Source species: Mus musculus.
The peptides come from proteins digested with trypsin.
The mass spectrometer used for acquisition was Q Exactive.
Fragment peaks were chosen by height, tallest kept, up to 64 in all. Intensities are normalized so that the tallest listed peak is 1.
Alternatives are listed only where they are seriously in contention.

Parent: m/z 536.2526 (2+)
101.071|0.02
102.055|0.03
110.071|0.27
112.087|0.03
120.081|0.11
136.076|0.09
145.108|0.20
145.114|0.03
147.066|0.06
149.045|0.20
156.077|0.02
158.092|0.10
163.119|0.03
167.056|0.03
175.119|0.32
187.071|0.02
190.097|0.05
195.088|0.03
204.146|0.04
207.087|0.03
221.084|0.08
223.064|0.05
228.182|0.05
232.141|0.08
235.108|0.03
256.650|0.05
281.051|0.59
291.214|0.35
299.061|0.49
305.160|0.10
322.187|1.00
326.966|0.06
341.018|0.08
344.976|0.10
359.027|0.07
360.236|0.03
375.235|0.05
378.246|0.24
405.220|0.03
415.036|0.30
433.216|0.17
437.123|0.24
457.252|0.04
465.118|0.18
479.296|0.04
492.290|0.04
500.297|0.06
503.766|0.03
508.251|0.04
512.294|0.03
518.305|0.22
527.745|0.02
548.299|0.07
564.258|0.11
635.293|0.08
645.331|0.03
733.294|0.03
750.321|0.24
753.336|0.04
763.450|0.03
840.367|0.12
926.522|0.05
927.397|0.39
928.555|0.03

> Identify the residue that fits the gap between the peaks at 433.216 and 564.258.
A residue mass of 131.040, that of methionine (M), matches the observed gap of 131.042.

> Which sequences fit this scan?
[+144.1021]-SSNMADFR
Est. probability: 99%

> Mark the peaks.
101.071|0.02 none
102.055|0.03 none
110.071|0.27 none
112.087|0.03 imm. R-NH3
120.081|0.11 imm. F
136.076|0.09 none
145.108|0.20 cleaved tag
145.114|0.03 none
147.066|0.06 none
149.045|0.20 none
156.077|0.02 none
158.092|0.10 y(1)-NH3
163.119|0.03 none
167.056|0.03 none
175.119|0.32 y(1)
187.071|0.02 none
190.097|0.05 none
195.088|0.03 none
204.146|0.04 a(1)
207.087|0.03 none
221.084|0.08 none
223.064|0.05 none
228.182|0.05 none
232.141|0.08 b(1)
235.108|0.03 none
256.650|0.05 none
281.051|0.59 none
291.214|0.35 none
299.061|0.49 none
305.160|0.10 y(2)-NH3
322.187|1.00 y(2)
326.966|0.06 none
341.018|0.08 none
344.976|0.10 none
359.027|0.07 none
360.236|0.03 none
375.235|0.05 none
378.246|0.24 none
405.220|0.03 a(3)
415.036|0.30 none
433.216|0.17 b(3)
437.123|0.24 none
457.252|0.04 none
465.118|0.18 none
479.296|0.04 none
492.290|0.04 none
500.297|0.06 none
503.766|0.03 none
508.251|0.04 y(4)
512.294|0.03 none
518.305|0.22 none
527.745|0.02 prec-NH3^2
548.299|0.07 none
564.258|0.11 b(4)
635.293|0.08 b(5)
645.331|0.03 none
733.294|0.03 b(6)-NH3
750.321|0.24 b(6)
753.336|0.04 y(6)
763.450|0.03 none
840.367|0.12 y(7)
926.522|0.05 none
927.397|0.39 none
928.555|0.03 none

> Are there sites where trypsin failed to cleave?
No missed cleavages.

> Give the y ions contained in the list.
y1, y2, y4, y6 and y7.

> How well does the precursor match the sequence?
The deviation from the calculated m/z of 536.2541 is -2.8 ppm.